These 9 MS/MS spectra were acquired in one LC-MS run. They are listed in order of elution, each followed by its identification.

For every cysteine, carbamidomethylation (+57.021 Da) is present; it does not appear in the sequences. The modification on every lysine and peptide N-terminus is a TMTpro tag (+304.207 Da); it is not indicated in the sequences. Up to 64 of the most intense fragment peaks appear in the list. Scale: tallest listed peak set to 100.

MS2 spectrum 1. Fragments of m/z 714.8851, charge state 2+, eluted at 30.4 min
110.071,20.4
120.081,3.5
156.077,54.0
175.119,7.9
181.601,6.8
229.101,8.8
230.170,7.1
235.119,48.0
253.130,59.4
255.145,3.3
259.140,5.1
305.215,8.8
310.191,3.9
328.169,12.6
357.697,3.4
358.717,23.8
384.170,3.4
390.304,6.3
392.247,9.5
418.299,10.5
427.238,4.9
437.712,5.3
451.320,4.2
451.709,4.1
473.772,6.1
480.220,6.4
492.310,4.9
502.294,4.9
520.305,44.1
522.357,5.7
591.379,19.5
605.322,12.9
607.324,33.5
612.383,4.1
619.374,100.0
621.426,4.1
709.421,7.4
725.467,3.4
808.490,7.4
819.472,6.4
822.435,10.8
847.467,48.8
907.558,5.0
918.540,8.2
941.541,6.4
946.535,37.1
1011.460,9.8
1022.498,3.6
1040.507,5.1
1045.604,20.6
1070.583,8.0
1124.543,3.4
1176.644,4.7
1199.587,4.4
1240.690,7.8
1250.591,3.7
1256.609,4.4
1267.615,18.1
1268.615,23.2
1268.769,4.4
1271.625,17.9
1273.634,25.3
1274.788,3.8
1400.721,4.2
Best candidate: LGTMDMSITR, 0.90
Formula: C53[13C]7H106N14[15N]2O19S2
Precursor error: +8.3 ppm
Precursor neutral mass: 1427.756 Da
Fragment ions: y1 = 175.119, y2-NH3 = 259.140, whole tag = 305.215, a1 = 390.304, b1 = 418.299, y5 = 607.324, b5 = 822.435, y9 = 1011.460, b7-H2O = 1022.498, b7 = 1040.507

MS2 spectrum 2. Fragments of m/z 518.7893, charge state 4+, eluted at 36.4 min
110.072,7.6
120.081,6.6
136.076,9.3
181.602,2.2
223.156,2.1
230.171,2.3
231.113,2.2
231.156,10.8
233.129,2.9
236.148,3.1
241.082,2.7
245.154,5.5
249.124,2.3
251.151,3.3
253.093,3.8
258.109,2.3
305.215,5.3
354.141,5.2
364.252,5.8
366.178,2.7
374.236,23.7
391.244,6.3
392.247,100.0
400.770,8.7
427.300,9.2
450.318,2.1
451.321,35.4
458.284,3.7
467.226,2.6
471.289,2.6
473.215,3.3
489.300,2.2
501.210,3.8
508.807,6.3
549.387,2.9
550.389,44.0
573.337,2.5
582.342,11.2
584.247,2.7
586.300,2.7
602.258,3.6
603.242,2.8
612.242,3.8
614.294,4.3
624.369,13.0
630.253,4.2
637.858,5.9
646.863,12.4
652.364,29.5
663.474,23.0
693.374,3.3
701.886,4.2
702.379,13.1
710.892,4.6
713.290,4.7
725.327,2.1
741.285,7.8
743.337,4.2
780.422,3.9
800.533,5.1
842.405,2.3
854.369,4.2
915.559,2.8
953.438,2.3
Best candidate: SPYQEFTDHLVK, 0.99
Formula: C83[13C]14H148N18[15N]4O27
Precursor error: +2.2 ppm
Precursor neutral mass: 2071.128 Da
Fragment ions: imm. H = 110.072, imm. F = 120.081, imm. Y = 136.076, int(HL-CO) = 223.156, int(FT-H2O) = 231.113, int(FT) = 249.124, int(HL) = 251.151, int(DH) = 253.093, int(QE) = 258.109, whole tag = 305.215, int(TDH) = 354.141, a1 = 364.252, int(DHL) = 366.178, b1 = 392.247, y4++ = 400.770, y1 = 451.321, y5++ = 458.284, int(TDHL) = 467.226, b2-H2O = 471.289, b2 = 489.300, int(FTDH) = 501.210, y6++ = 508.807, y2 = 550.389, y7-H2O++ = 573.337, y7++ = 582.342, a3 = 624.369, y8-H2O++ = 637.858, y8++ = 646.863, b3 = 652.364, y3 = 663.474, y9-H2O++ = 701.886, y9-NH3++ = 702.379, y9++ = 710.892, b4 = 780.422, y4 = 800.533, y5 = 915.559

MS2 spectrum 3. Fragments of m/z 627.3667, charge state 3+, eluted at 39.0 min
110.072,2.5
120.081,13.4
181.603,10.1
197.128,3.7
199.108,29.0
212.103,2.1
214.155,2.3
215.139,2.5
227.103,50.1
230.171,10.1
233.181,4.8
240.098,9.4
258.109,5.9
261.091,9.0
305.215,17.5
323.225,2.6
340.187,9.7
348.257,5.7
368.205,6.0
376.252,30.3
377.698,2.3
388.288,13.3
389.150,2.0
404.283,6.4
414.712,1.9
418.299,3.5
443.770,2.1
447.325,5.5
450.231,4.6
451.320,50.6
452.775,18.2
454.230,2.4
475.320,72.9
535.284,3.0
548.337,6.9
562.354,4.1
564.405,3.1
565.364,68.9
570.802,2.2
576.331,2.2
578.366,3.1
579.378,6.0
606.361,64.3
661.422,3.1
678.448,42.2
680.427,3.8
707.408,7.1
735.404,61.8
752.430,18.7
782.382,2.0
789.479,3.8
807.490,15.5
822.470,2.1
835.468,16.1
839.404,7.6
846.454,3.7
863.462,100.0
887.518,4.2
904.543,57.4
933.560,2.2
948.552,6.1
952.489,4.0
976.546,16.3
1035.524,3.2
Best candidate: AVMEQIPEINK, 0.99
Formula: C71[13C]14H144N16[15N]4O24S
Precursor error: +2.6 ppm
Precursor neutral mass: 1879.078 Da
Fragment ions: int(PE-CO) = 199.108, int(PE) = 227.103, int(EQ-H2O) = 240.098, int(EQ) = 258.109, int(ME) = 261.091, whole tag = 305.215, int(IPE) = 340.187, a1 = 348.257, b1 = 376.252, int(MEQ) = 389.150, y5-H2O++ = 443.770, a2 = 447.325, y1 = 451.320, y5++ = 452.775, int(PEIN) = 454.230, b2 = 475.320, y2-NH3 = 548.337, y2 = 565.364, a3 = 578.366, b3 = 606.361, y3-NH3 = 661.422, y3 = 678.448, a4 = 707.408, b4 = 735.404, y4-H2O = 789.479, y4 = 807.490, a5 = 835.468, b5 = 863.462, y5-NH3 = 887.518, y5 = 904.543, a6 = 948.552, b6 = 976.546

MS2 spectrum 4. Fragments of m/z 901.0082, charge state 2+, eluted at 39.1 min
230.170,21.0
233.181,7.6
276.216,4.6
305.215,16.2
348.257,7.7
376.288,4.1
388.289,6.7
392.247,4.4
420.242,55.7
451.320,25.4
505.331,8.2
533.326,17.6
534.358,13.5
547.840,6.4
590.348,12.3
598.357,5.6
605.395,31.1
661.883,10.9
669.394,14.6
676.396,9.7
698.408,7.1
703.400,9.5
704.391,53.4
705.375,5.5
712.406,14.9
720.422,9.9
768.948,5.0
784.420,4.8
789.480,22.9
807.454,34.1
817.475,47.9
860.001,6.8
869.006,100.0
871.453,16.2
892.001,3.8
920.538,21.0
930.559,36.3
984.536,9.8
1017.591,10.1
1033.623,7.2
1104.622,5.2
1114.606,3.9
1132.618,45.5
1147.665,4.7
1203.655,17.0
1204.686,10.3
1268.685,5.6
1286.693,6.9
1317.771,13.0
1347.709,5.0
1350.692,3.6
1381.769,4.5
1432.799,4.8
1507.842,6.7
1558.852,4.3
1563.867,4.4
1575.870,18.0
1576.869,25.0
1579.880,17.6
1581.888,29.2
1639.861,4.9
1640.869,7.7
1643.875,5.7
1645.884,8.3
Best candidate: DIGNIISDAM(ox)K, 0.99
Formula: C65[13C]14H135N15[15N]4O25S
Precursor error: +3.9 ppm
Precursor neutral mass: 1800.002 Da
Fragment ions: whole tag = 305.215, a1 = 392.247, b1 = 420.242, y1 = 451.320, a2 = 505.331, b2 = 533.326, y2-CH4SO = 534.358, b3 = 590.348, y2 = 598.357, y3-CH4SO = 605.395, y3 = 669.394, a4 = 676.396, b4 = 704.391, y4-CH4SO = 720.422, y4 = 784.420, a5 = 789.480, y5-CH4SO = 807.454, b5 = 817.475, prec-CH4SO++ = 869.006, y5 = 871.453, prec-H2O++ = 892.001, y6-CH4SO = 920.538, b6 = 930.559, y6 = 984.536, b7 = 1017.591, y7-CH4SO = 1033.623, a8 = 1104.622, b8-H2O = 1114.606, b8 = 1132.618, y8-CH4SO = 1147.665, b9 = 1203.655, y9-CH4SO = 1204.686, y9 = 1268.685, b10-CH4SO = 1286.693, y10-CH4SO = 1317.771, b10 = 1350.692, y10 = 1381.769

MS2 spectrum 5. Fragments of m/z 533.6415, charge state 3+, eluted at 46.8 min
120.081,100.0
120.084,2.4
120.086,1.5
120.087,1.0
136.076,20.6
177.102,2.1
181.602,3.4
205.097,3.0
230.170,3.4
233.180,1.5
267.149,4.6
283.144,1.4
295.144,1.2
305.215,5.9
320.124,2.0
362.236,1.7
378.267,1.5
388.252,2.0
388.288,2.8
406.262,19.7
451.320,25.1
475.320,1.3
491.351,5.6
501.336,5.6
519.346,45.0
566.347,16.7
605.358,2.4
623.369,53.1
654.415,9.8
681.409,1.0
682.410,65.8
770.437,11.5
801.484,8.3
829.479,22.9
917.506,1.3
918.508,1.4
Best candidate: TIYFFGDK, 0.99
Formula: C65[13C]14H117N11[15N]4O19
Precursor error: +1.6 ppm
Precursor neutral mass: 1597.903 Da
Fragment ions: imm. F = 120.081, imm. Y = 136.076, int(FG-CO) = 177.102, int(FG) = 205.097, int(FF-CO) = 267.149, int(FF) = 295.144, whole tag = 305.215, int(FGD) = 320.124, a1 = 378.267, b1 = 406.262, y1 = 451.320, a2 = 491.351, b2-H2O = 501.336, b2 = 519.346, y2 = 566.347, y3-H2O = 605.358, y3 = 623.369, a3 = 654.415, b3 = 682.410, y4 = 770.437, a4 = 801.484, b4 = 829.479, y5 = 917.506, y5 isotope = 918.508

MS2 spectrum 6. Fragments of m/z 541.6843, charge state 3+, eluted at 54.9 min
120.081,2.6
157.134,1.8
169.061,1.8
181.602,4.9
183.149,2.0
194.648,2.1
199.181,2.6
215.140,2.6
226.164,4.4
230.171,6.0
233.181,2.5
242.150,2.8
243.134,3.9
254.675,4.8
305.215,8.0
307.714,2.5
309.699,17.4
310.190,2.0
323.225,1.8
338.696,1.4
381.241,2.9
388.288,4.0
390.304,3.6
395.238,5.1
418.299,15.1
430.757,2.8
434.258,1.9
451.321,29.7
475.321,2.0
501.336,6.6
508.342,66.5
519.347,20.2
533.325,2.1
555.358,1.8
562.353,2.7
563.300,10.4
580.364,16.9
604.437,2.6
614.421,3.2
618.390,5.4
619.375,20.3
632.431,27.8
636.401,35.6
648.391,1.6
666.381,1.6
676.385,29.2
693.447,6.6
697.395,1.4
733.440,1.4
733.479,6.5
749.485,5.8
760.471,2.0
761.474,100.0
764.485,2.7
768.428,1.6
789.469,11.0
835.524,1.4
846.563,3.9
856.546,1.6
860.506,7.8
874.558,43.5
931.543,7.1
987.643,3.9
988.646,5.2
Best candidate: LTLELIQGK, 0.99
Formula: C62[13C]14H133N13[15N]4O20
Precursor error: +2.9 ppm
Precursor neutral mass: 1622.031 Da
Fragment ions: int(TL) = 215.140, y1++ = 226.164, int(IQ) = 242.150, int(LE) = 243.134, y2++ = 254.675, whole tag = 305.215, y3-NH3++ = 310.190, a1 = 390.304, b1 = 418.299, y1 = 451.321, b2-H2O = 501.336, y2 = 508.342, b2 = 519.347, a3 = 604.437, b3-H2O = 614.421, y3-H2O = 618.390, y3-NH3 = 619.375, b3 = 632.431, y3 = 636.401, a4 = 733.479, y4 = 749.485, b4 = 761.474, a5 = 846.563, b5-H2O = 856.546, b5 = 874.558, b6 = 987.643

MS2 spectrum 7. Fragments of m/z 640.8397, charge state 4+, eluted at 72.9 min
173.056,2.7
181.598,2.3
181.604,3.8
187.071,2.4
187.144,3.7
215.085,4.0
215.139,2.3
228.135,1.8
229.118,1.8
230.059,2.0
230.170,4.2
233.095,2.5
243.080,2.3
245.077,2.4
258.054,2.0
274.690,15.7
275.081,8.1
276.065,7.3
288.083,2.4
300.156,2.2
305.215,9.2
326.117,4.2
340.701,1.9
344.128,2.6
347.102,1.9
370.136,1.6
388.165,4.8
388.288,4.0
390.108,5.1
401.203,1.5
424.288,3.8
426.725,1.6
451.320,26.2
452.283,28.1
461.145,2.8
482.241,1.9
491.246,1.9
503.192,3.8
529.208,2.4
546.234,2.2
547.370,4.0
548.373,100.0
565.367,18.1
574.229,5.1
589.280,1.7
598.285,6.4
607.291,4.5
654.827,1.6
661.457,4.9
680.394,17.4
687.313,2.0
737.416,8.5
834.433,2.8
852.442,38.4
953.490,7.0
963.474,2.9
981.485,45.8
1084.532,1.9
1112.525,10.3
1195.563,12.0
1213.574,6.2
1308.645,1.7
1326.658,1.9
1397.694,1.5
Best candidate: FLDGDEMTLADCNLLPK, 0.99
Formula: C100[13C]14H184N22[15N]4O35S2
Precursor error: +3.4 ppm
Precursor neutral mass: 2559.330 Da
Fragment ions: int(DG) = 173.056, int(AD) = 187.071, int(TL-CO) = 187.144, int(MT-H2O) = 215.085, int(TL) = 215.139, int(NL) = 228.135, int(LD) = 229.118, int(MT) = 233.095, int(DE) = 245.077, y2++ = 274.690, int(CN) = 275.081, int(DC) = 276.065, int(DGD) = 288.083, int(LAD) = 300.156, whole tag = 305.215, int(ADC) = 347.102, int(CNL) = 388.165, int(DCN) = 390.108, int(TLAD) = 401.203, a1 = 424.288, y1 = 451.320, b1 = 452.283, int(ADCN) = 461.145, int(DCNL) = 503.192, y2 = 548.373, b2 = 565.367, y3 = 661.457, b3 = 680.394, b4 = 737.416, b5-H2O = 834.433, b5 = 852.442, a6 = 953.490, b6-H2O = 963.474, b6 = 981.485, a7 = 1084.532, b7 = 1112.525, b8-H2O = 1195.563, b8 = 1213.574, b9-H2O = 1308.645, b9 = 1326.658, b10 = 1397.694

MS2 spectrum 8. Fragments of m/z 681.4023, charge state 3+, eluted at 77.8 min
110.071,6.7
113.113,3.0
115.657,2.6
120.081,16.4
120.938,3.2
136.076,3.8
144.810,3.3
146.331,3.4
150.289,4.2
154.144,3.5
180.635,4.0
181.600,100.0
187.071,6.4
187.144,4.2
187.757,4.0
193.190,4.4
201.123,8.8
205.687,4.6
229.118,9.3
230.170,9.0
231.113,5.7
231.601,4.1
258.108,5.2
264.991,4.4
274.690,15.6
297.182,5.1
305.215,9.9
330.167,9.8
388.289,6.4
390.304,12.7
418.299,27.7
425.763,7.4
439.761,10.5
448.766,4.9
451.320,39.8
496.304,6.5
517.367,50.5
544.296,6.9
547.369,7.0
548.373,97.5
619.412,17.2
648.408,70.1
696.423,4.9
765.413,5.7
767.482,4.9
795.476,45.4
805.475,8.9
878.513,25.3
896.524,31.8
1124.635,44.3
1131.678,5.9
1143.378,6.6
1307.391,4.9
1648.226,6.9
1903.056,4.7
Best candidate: IVMFTIDIGEAPK, 0.99
Formula: C82[13C]14H158N16[15N]4O25S
Precursor error: +3.5 ppm
Precursor neutral mass: 2041.185 Da
Fragment ions: imm. F = 120.081, int(GE) = 187.071, int(ID-CO) = 201.123, int(ID) = 229.118, int(GEA) = 258.108, y2++ = 274.690, whole tag = 305.215, int(TID) = 330.167, a1 = 390.304, b1 = 418.299, y1 = 451.320, b2 = 517.367, y2 = 548.373, y3 = 619.412, b3 = 648.408, a4 = 767.482, b4 = 795.476, y5 = 805.475, b5-H2O = 878.513, b5 = 896.524, b7 = 1124.635

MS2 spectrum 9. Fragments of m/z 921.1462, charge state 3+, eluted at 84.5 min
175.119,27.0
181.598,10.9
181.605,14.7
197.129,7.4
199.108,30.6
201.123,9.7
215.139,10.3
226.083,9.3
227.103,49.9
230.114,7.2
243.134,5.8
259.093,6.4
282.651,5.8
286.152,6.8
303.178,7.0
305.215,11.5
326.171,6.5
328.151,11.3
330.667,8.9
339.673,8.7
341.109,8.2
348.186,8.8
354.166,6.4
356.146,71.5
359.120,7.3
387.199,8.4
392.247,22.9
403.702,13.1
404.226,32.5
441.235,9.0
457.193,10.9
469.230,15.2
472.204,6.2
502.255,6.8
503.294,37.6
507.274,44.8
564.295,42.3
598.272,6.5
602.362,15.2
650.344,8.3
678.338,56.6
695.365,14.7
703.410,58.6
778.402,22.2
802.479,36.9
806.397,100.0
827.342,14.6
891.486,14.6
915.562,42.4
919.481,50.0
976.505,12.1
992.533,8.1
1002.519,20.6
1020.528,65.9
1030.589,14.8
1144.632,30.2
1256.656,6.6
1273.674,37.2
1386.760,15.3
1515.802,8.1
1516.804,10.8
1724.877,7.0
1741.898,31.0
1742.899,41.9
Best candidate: SDGNQLTPEEIENDLVTVVTQR, 0.99
Formula: C110[13C]7H194N30[15N]2O44
Precursor error: +2.4 ppm
Precursor neutral mass: 2760.417 Da
Fragment ions: y1 = 175.119, int(LT-H2O) = 197.129, int(TP) = 199.108, int(VT) = 201.123, int(LT) = 215.139, int(PE) = 227.103, int(TQ) = 230.114, int(EI) = 243.134, int(EE) = 259.093, y2-NH3 = 286.152, y2 = 303.178, whole tag = 305.215, int(TPE) = 328.151, int(END-H2O) = 341.109, int(PEE) = 356.146, int(END) = 359.120, y3-NH3 = 387.199, b1 = 392.247, y3 = 404.226, int(LTPE) = 441.235, int(TPEE) = 457.193, int(PEEI) = 469.230, int(IEND) = 472.204, y4 = 503.294, b2 = 507.274, b3 = 564.295, int(PEEIE) = 598.272, y5 = 602.362, a4 = 650.344, b4 = 678.338, y6 = 703.410, a5 = 778.402, y7 = 802.479, b5 = 806.397, a6 = 891.486, y8 = 915.562, b6 = 919.481, a7 = 992.533, b7-H2O = 1002.519, b7 = 1020.528, y9 = 1030.589, y10 = 1144.632, y11-NH3 = 1256.656, y11 = 1273.674, y12 = 1386.760, y13 = 1515.802, y13 isotope = 1516.804, y15-NH3 = 1724.877, y15 = 1741.898, y15 isotope = 1742.899

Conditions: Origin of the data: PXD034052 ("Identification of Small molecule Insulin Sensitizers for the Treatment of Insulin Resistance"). This one is from Mus musculus. The study develops a luminescence-based high-throughput assay for GLUT4 translocation and identifies a small-molecule insulin sensitizer that acts through Unc119 proteins, independently of PPAR. Proteomics samples were TMTpro 16-plex labelled, pooled and fractionated, so each run holds a mix of conditions. Reduction, alkylation, SP3 cleanup, trypsin/Lys-C digestion, TMTpro-16plex labelling, pooling, basic pH reverse-phase fractionation (24 fractions, 12 analysed), stage-tip desalting, LC-MS/MS on Orbitrap Eclipse. The sample: multiplex: pooled TMTpro-16plex channels of mixed experimental conditions. Digested with trypsin. The spectra come from Orbitrap Eclipse, and fragmentation was by HCD.